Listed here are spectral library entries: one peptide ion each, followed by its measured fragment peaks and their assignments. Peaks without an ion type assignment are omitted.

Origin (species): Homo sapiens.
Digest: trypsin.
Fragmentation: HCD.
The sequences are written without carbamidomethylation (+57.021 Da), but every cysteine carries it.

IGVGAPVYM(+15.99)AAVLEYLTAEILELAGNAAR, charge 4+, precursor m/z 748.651
102.055 10 immonium E
136.075 56 immonium Y
173.092 10 TA internal
175.119 24 y1
197.128 14 PV internal
215.139 15 LT internal
243.133 29 LE internal
285.155 16 GVGA internal
302.134 13 TAE internal
360.191 15 PVY internal
370.244 13 a5
398.240 18 b5
431.233 14 y4
488.256 100 y5
507.227 12 PVYM(+15.99) internal
559.293 71 y6
578.266 10 PVYM(+15.99)A internal
594.362 11 b7
649.299 13 PVYM(+15.99)AA internal
672.377 46 y7
757.422 11 b8
801.419 51 y8
914.503 35 y9
975.495 12 b10
1027.589 13 y10
1046.532 15 b11
1145.598 14 b12
Estimated confidence: 99%